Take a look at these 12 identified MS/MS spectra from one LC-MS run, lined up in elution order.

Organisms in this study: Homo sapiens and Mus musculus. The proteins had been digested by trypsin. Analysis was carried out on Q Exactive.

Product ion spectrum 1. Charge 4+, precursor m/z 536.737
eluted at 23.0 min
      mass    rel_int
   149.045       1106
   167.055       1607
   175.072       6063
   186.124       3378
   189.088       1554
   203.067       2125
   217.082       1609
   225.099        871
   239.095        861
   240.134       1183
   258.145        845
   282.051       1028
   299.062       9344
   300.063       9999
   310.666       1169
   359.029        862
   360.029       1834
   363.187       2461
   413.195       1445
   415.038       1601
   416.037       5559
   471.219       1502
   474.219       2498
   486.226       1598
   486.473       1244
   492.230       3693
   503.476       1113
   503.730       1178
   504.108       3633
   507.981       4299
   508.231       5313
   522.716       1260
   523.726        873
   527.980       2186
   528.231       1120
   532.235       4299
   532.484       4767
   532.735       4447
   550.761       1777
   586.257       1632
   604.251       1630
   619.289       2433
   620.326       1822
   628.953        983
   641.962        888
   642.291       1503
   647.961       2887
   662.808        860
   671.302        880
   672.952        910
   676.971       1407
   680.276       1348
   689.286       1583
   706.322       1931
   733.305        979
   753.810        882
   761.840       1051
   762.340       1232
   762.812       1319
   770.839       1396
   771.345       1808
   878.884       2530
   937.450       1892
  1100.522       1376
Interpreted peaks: 175.072 -> a2, 508.231 -> y18^4 13C, 532.484 -> precursor-NH3^4, 532.735 -> precursor-NH3^4 13C, 507.981 -> y18^4, 532.235 -> precursor-H2O^4, 492.230 -> y4, 186.124 -> internal GK, 647.961 -> y17^3, 878.884 -> y15^2, 474.219 -> y4-H2O, 363.187 -> y3, 619.289 -> y10^2, 203.067 -> b2, 706.322 -> y12^2, 937.450 -> y8, 620.326 -> y5, 771.345 -> y13^2 13C, 550.761 -> y9^2, 586.257 -> y15^3, 604.251 -> b6, 217.082 -> internal SE, 486.226 -> y17^4, 689.286 -> b13-H2O^2, 189.088 -> internal ST, 471.219 -> y12^3, 413.195 -> y10^3, 676.971 -> y18^3, 770.839 -> y13^2, 1100.522 -> y9, 762.812 -> b14^2, 522.716 -> b10^2, 486.473 -> y17^4 13C, 762.340 -> y13-H2O^2 13C, 310.666 -> y5^2, 761.840 -> y13-H2O^2, 628.953 -> y16^3, 733.305 -> b7, 753.810 -> b14-H2O^2, 225.099 -> internal SH, 662.808 -> y11^2, 258.145 -> y2-H2O
Assignment: DSGKSEESSHYSTEKESEK (99%)

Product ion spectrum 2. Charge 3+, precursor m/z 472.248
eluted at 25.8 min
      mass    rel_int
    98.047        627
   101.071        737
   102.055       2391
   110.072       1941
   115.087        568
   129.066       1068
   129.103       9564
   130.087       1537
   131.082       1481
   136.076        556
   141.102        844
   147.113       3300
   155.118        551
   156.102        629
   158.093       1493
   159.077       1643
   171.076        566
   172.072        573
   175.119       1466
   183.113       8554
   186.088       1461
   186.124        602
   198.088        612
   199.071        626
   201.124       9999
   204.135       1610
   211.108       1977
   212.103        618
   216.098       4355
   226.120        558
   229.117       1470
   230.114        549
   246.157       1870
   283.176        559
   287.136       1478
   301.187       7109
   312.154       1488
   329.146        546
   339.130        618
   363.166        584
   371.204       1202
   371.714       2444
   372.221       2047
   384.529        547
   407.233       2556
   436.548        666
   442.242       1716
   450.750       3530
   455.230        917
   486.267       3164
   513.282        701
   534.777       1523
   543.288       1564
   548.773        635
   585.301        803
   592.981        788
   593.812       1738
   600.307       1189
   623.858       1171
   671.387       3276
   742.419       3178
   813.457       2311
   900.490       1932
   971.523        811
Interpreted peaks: 201.124 -> a2, 129.103 -> y1-H2O, 301.187 -> y3, 216.098 -> internal TN, 450.750 -> y10^2, 147.113 -> y1, 671.387 -> y7, 742.419 -> y8, 486.267 -> y11^2, 407.233 -> y9^2, 371.714 -> y8^2, 102.055 -> a1, 813.457 -> y9, 372.221 -> y4, 211.108 -> b2-H2O, 900.490 -> y10, 593.812 -> y13^2, 159.077 -> internal AS, 204.135 -> y2, 543.288 -> y12^2, 130.087 -> y1-NH3, 534.777 -> y12-NH3^2, 158.093 -> internal NA-CO, 312.154 -> b3-H2O, 131.082 -> internal AS-CO, 287.136 -> internal TNA, 229.117 -> b2, 186.088 -> internal NA, 371.204 -> internal AGNK, 129.066 -> internal AG, 971.523 -> y11, 585.301 -> y13-NH3^2, 101.071 -> internal AG-CO, 548.773 -> b12-H2O^2, 212.103 -> internal ASA-H2O, 198.088 -> internal TN-H2O, 186.124 -> y2-H2O, 172.072 -> internal GN, 283.176 -> y3-H2O, 226.120 -> internal APG, 230.114 -> internal ASA
Assignment: EVTNASAAGNKAPGK (99%)

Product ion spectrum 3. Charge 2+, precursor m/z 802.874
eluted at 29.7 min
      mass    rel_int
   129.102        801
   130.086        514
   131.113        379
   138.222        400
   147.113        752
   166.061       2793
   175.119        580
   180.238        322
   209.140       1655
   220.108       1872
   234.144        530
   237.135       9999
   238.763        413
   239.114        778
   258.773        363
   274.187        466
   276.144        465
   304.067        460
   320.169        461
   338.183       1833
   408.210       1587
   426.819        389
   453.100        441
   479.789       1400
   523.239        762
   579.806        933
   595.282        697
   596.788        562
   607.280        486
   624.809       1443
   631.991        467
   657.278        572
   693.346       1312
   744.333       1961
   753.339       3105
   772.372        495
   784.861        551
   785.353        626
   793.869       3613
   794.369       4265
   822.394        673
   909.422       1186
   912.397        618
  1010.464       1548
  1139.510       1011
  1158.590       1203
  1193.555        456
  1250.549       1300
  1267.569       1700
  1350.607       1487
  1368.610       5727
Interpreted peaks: 237.135 -> b2, 1368.610 -> y13, 794.369 -> precursor-NH3^2, 793.869 -> precursor-H2O^2, 753.339 -> y14^2, 744.333 -> y14-H2O^2, 338.183 -> b3, 1267.569 -> y12, 209.140 -> a2, 408.210 -> y4, 1010.464 -> y10, 1350.607 -> y13-H2O, 693.346 -> y7, 1250.549 -> y12-NH3, 909.422 -> y9, 1139.510 -> y11, 129.102 -> y1-H2O, 239.114 -> internal HT, 523.239 -> y5, 147.113 -> y1, 595.282 -> b5, 822.394 -> y8, 912.397 -> b8, 234.144 -> y2, 130.086 -> y1-NH3, 320.169 -> b3-H2O
Assignment: VHTQETSEGLDSSSK (99%)

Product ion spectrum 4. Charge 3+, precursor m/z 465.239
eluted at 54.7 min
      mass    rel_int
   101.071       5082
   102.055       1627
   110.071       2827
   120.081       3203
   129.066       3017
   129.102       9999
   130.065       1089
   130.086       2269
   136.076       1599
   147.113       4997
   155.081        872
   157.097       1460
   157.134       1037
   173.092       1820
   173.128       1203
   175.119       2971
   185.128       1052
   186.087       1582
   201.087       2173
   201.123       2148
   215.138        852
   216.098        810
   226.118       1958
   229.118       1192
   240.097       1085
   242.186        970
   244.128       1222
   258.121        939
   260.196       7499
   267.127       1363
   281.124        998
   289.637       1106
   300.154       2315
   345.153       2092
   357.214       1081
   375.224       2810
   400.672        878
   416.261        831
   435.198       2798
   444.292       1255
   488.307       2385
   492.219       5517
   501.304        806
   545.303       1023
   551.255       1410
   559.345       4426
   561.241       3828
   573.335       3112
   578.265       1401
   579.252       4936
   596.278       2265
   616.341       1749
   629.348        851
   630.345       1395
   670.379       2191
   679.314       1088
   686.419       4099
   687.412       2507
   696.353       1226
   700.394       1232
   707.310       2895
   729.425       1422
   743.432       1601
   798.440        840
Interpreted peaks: 129.102 -> y1-H2O, 260.196 -> y2, 492.219 -> b4, 101.071 -> imm Q, 147.113 -> y1, 579.252 -> b5, 559.345 -> y5, 561.241 -> b5-H2O, 707.310 -> b6, 375.224 -> y3, 435.198 -> b3, 488.307 -> y4, 130.086 -> y1-NH3, 670.379 -> y6-NH3, 345.153 -> b6-H2O^2, 136.076 -> imm Y, 551.255 -> a5, 679.314 -> a6, 357.214 -> y3-H2O, 281.124 -> b5-H2O^2, 242.186 -> y2-H2O, 798.440 -> y7-NH3
Assignment: RYDGSQQALDLK (99%)
Probably mixed in: ADIEISGPK/2 at m/z 465.25, with 300.154 -> b3, 501.304 -> y5, 630.345 -> y6, 743.432 -> y7

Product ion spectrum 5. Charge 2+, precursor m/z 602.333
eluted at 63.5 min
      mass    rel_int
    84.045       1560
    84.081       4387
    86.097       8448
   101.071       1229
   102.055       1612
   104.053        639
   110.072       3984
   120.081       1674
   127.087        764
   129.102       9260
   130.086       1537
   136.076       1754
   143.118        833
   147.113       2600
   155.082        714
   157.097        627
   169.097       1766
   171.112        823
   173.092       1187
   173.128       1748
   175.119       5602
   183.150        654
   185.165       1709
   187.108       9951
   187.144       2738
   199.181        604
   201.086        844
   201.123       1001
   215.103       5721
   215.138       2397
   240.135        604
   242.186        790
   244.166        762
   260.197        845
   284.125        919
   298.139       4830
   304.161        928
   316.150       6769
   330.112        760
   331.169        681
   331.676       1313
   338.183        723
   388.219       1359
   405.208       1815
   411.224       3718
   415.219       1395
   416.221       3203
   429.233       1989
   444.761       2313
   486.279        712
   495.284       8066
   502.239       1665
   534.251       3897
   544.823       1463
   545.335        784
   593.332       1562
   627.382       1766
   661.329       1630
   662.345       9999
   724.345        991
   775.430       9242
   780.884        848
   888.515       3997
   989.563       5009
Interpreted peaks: 662.345 -> y5, 187.108 -> a2, 775.430 -> y6, 86.097 -> imm L/I, 495.284 -> y8^2, 316.150 -> b3, 215.103 -> b2, 175.119 -> y1, 989.563 -> y8, 298.139 -> b3-H2O, 84.081 -> imm K-NH3, 888.515 -> y7, 534.251 -> y4, 411.224 -> b4-H2O, 187.144 -> internal TL-CO, 215.138 -> internal TL, 444.761 -> y7^2, 429.233 -> b4, 405.208 -> y3, 173.128 -> internal VT-CO, 102.055 -> imm E, 593.332 -> precursor-H2O^2, 84.045 -> imm E-H2O, 544.823 -> y9^2, 388.219 -> y6^2, 331.676 -> y5^2, 201.123 -> internal VT, 304.161 -> y2, 242.186 -> internal LK, 486.279 -> y8-H2O^2
Assignment: DVTLLKETER (99%)

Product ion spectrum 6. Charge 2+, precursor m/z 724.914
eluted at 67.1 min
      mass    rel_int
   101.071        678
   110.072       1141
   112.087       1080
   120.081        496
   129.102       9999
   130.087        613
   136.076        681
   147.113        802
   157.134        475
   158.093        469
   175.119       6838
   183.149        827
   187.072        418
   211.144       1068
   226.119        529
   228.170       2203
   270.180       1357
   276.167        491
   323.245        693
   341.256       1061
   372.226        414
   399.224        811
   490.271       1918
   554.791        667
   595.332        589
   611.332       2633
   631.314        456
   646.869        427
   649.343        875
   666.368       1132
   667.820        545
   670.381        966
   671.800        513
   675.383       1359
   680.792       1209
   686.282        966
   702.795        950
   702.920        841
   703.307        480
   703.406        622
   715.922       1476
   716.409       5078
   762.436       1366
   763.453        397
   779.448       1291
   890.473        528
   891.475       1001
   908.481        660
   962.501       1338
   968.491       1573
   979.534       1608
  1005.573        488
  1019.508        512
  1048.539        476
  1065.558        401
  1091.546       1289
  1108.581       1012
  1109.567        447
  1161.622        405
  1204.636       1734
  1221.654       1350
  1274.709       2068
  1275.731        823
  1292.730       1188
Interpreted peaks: 175.119 -> y1, 716.409 -> precursor-NH3^2, 611.332 -> y10^2, 228.170 -> b2, 1274.709 -> b11, 490.271 -> y8^2, 1204.636 -> y10-NH3, 979.534 -> y8, 762.436 -> y6-NH3, 675.383 -> y11^2, 1221.654 -> y10, 962.501 -> y8-NH3, 779.448 -> y6, 1091.546 -> y9-NH3, 666.368 -> y5, 112.087 -> imm R-NH3, 211.144 -> b2-NH3, 341.256 -> b3, 1108.581 -> y9, 891.475 -> y7-NH3, 670.381 -> b6, 649.343 -> y5-NH3, 323.245 -> b3-H2O, 136.076 -> imm Y, 554.791 -> y9^2, 908.481 -> y7, 595.332 -> y4, 890.473 -> y7-H2O, 158.093 -> y1-NH3
Assignment: VKLEAEIATYRR (99%)

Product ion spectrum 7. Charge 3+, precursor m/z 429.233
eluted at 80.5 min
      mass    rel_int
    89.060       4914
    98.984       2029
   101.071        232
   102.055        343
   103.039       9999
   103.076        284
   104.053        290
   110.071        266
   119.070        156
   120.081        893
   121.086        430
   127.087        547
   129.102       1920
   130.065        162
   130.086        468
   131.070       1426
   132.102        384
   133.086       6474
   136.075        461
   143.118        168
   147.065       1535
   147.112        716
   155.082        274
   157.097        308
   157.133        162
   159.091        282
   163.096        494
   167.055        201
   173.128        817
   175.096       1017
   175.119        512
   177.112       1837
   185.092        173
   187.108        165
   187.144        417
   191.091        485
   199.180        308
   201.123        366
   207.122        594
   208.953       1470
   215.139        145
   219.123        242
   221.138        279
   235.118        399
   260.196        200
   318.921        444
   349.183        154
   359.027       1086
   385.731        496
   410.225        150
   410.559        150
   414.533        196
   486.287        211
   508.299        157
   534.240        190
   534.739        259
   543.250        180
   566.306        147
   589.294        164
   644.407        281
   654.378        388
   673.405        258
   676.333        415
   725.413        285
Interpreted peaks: 129.102 -> y1-H2O, 147.112 -> y1, 127.087 -> a2, 130.086 -> y1-NH3, 676.333 -> y6, 104.053 -> imm M, 155.082 -> b2, 410.559 -> y11^3 13C, 410.225 -> y11^3, 566.306 -> y10^2
Assignment: GPDVKLPDMSVK (90%)

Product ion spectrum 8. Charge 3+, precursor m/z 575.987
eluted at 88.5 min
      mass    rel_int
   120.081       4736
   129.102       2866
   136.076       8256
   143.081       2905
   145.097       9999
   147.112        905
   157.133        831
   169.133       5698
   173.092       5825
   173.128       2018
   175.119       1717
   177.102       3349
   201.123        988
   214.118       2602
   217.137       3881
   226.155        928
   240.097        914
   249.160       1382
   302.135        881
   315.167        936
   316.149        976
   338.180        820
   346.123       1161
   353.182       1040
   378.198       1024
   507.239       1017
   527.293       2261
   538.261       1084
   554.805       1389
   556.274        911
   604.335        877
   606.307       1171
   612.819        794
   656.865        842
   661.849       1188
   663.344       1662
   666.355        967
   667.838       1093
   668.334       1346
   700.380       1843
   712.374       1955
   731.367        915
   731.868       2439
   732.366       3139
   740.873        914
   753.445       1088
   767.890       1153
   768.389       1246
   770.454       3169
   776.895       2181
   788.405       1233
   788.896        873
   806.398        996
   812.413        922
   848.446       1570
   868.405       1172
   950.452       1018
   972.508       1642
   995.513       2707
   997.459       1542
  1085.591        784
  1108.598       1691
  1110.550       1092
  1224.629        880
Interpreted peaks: 770.454 -> y6, 143.081 -> b2, 129.102 -> y1-H2O, 214.118 -> b3, 700.380 -> y13^2, 972.508 -> y8, 147.112 -> y1, 656.865 -> y12^2, 1085.591 -> y9
Assignment: AAALSGGLLSDPELQRK (90%)

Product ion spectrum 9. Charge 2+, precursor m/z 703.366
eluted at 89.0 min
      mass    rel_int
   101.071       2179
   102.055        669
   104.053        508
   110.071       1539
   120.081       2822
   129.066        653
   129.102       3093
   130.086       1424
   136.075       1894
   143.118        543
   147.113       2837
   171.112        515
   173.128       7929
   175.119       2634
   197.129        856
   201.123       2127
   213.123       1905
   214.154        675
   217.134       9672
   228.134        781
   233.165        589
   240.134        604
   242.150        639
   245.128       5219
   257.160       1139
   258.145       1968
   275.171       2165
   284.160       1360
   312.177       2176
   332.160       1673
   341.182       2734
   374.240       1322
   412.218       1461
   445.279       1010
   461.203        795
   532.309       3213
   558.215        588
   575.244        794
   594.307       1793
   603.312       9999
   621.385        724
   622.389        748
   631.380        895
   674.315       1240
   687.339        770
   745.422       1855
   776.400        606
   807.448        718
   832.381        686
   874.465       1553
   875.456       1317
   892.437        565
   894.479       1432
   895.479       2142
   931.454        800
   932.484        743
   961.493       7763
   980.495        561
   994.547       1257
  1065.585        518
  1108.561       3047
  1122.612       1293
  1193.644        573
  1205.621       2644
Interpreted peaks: 603.312 -> y11^2, 217.134 -> internal PF-CO, 173.128 -> a2, 961.493 -> y9, 245.128 -> internal PF, 532.309 -> y5, 129.102 -> y1-H2O, 1108.561 -> y10, 147.113 -> y1, 120.081 -> imm F, 1205.621 -> y11, 101.071 -> imm Q, 275.171 -> y2, 201.123 -> b2, 258.145 -> y2-NH3, 745.422 -> y7, 594.307 -> y11-H2O^2, 332.160 -> internal PFS, 874.465 -> y8, 130.086 -> y1-NH3, 374.240 -> y3, 674.315 -> internal PFSENV, 257.160 -> y2-H2O, 445.279 -> y4, 631.380 -> y6, 461.203 -> internal PFSE, 575.244 -> internal PFSEN, 228.134 -> internal VQ, 102.055 -> imm E, 143.118 -> internal AV-CO, 171.112 -> internal AV
Assignment: SLPFSENVSAVQK (90%)

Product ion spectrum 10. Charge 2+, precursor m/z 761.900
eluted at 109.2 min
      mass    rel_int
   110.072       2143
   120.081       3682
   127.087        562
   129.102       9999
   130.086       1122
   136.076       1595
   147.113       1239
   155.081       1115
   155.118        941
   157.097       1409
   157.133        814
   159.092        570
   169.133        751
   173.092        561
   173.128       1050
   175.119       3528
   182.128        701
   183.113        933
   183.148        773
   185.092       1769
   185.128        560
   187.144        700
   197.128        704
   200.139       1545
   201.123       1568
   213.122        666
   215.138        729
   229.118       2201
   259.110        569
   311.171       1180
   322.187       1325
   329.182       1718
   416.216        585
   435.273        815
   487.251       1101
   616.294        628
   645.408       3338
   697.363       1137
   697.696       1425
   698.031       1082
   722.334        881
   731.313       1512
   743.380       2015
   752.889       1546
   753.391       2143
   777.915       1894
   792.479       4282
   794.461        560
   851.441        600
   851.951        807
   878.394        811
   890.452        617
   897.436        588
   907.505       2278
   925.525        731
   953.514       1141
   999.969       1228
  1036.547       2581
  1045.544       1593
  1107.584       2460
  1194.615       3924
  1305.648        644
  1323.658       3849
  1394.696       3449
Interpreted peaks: 792.479 -> y6, 1194.615 -> y10, 1323.658 -> y11, 120.081 -> imm F, 175.119 -> y1, 1394.696 -> y12, 645.408 -> y5, 1036.547 -> y8, 1107.584 -> y9, 907.505 -> y7, 753.391 -> precursor-NH3^2, 329.182 -> b3, 752.889 -> precursor-H2O^2, 200.139 -> b2, 322.187 -> y2, 311.171 -> b3-H2O, 487.251 -> b5, 183.113 -> b2-NH3, 435.273 -> y3, 878.394 -> b8, 182.128 -> b2-H2O, 1305.648 -> y11-H2O, 616.294 -> b6, 416.216 -> b4
Assignment: KAESAEDFPILFR (99%)

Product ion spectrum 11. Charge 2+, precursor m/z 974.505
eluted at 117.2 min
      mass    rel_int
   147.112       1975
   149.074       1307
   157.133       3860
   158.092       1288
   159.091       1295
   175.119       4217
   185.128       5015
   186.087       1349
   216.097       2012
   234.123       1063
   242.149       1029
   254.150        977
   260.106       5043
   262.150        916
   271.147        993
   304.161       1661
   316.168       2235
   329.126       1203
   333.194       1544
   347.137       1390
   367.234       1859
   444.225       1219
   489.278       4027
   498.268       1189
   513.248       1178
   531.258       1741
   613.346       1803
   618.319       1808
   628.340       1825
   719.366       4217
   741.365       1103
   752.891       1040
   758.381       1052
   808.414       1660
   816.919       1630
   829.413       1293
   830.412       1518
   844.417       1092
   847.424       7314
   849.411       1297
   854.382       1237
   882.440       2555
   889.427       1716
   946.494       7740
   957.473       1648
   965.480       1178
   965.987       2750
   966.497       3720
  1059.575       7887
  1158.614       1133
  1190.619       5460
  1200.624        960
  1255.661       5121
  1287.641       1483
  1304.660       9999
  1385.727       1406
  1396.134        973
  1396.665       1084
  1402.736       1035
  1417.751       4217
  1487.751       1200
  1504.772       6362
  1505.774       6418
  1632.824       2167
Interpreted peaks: 1304.660 -> y11, 1059.575 -> y9, 946.494 -> y8, 847.424 -> y7, 1505.774 -> y13 13C, 1504.772 -> y13, 1190.619 -> y10, 260.106 -> internal MQ, 185.128 -> b2, 175.119 -> y1, 719.366 -> y6, 1417.751 -> y12, 489.278 -> y4, 157.133 -> a2, 966.497 -> precursor-NH3^2 13C, 965.987 -> precursor-NH3^2, 882.440 -> y15^2, 316.168 -> b3, 1632.824 -> y14, 216.097 -> internal QS, 618.319 -> y5, 531.258 -> b5, 889.427 -> b8, 304.161 -> y2, 808.414 -> y14-NH3^2, 816.919 -> y14^2, 1287.641 -> y11-NH3, 347.137 -> internal MQS, 829.413 -> y7-H2O, 158.092 -> y1-NH3, 444.225 -> b4, 329.126 -> internal MQS-H2O, 1487.751 -> y13-NH3, 513.248 -> b5-H2O, 758.381 -> b7, 752.891 -> y13^2
Assignment: ALMQSLNMLVQTEGKER (99%)

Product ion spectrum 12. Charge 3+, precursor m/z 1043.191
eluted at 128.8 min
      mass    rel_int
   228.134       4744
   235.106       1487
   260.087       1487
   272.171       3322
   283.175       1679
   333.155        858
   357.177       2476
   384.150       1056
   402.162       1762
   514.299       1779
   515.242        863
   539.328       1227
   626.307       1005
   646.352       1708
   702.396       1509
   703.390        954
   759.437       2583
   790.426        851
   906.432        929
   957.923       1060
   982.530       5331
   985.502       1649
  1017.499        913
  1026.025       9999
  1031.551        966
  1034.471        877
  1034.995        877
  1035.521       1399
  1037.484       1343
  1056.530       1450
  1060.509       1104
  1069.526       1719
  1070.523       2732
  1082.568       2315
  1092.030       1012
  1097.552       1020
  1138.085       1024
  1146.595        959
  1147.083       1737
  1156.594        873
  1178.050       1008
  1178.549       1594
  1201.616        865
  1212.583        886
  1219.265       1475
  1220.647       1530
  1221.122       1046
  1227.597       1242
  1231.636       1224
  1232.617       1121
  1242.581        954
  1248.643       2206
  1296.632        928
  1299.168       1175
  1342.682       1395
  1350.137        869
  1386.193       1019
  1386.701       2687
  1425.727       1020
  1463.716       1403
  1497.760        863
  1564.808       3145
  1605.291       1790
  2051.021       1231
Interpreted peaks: 1026.025 -> y18^2, 982.530 -> y8, 228.134 -> b2, 272.171 -> y2, 1386.701 -> y25^2 13C, 357.177 -> b3, 1082.568 -> y19^2, 1248.643 -> y22^2, 514.299 -> y4, 1342.682 -> y24^2, 2051.021 -> y18, 1299.168 -> y23^2, 1138.085 -> y20-NH3^2, 1097.552 -> y9, 1425.727 -> y12, 1386.193 -> y25^2, 1146.595 -> y20^2, 1017.499 -> y18-NH3^2, 333.155 -> internal GFQ
Assignment: NLESSTGFQIPSQELASQIDPQKDIEPR (90%)